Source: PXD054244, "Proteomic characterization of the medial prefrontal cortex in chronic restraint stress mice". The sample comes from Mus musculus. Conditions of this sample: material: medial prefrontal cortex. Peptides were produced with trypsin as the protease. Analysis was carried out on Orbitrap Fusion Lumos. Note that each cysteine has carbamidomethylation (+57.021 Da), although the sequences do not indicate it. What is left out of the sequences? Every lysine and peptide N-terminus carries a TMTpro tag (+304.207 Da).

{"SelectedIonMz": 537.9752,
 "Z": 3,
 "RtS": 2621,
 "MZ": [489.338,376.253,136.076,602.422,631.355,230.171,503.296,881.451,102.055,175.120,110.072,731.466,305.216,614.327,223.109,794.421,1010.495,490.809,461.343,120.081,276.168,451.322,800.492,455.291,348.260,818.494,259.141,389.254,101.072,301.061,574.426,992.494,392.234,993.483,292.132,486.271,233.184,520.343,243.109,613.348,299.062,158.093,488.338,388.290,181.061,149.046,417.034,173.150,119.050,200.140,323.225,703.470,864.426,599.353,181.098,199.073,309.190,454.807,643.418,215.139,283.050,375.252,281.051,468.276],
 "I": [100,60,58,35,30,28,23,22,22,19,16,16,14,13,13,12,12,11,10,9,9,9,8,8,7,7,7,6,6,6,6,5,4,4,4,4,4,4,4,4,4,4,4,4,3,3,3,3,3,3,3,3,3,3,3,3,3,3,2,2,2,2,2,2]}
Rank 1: ALIESYQNLTR
Chance of being right: 0.99
Modifications: only the fixed ones
Theoretical neutral mass: 1610.8953 Da
Error: +5.3 ppm
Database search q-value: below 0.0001
Source protein: Abl interactor 1 (Abi1, Q8CBW3)
Residues: 18-28
Observed mass: 1610.904 Da
Marked peaks: 175.120 -> y1; 276.168 -> y2; 389.254 -> y3; 503.296 -> y4; 631.355 -> y5; 794.421 -> y6; 881.451 -> y7; 1010.495 -> y8; 376.253 -> b1; 489.338 -> b2; 602.422 -> b3; 731.466 -> b4; 818.494 -> b5; 158.093 -> y1-NH3; 259.141 -> y2-NH3; 486.271 -> y4-NH3; 613.348 -> y5-H2O; 614.327 -> y5-NH3; 864.426 -> y7-NH3; 992.494 -> y8-H2O; 800.492 -> b5-H2O; 348.260 -> a1; 461.343 -> a2; 574.426 -> a3; 703.470 -> a4; 215.139 -> int(LT); 243.109 -> int(QN); 292.132 -> int(YQ); 101.072 -> Q immonium; 102.055 -> E immonium; 136.076 -> Y immonium; 305.216 -> intact tag